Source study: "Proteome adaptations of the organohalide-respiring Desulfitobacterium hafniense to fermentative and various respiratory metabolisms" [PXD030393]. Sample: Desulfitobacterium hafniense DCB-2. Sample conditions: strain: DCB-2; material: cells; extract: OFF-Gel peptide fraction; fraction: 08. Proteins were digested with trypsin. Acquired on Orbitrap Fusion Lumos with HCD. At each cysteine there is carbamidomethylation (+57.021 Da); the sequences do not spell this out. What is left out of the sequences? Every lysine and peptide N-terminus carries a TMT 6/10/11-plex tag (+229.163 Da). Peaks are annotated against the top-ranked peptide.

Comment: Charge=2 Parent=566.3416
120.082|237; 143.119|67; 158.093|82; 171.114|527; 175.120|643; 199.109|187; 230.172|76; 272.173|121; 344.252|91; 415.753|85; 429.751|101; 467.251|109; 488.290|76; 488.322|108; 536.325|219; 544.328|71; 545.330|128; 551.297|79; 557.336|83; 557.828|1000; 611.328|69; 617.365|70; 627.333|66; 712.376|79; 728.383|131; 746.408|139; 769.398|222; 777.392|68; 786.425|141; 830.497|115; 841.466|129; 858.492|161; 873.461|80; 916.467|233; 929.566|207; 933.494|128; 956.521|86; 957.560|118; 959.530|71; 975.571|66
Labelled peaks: precursor-NH3²⁺ = 557.828 | y1 = 175.120 | a6 = 929.566 | b5 = 858.492 | y6 = 746.408 | b4-NH3 = 728.383 | b5-NH3 = 841.466 | b6 = 957.560 | a5 = 830.497 | y4 = 488.322 | b5²⁺ = 429.751 | precursor-H2O²⁺ = 557.336 | y1-NH3 = 158.093 | tag ion = 230.172 | y5 = 617.365 | b3-NH3 = 627.333
First choice: REETLVR
Posterior probability: 99%
Next best: none found
Molecular formula: C45[13C]4H87N14[15N]O15
Calculated monoisotopic mass: 1130.6611 Da
Error: +6.7 ppm
Intensity explained: 50%
Bonds covered: 5 of 6
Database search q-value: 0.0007
Protein: RNA-binding protein KhpB (khpB, B8G0L4)
Position in protein: 143-149
Protein's organism: Desulfitobacterium hafniense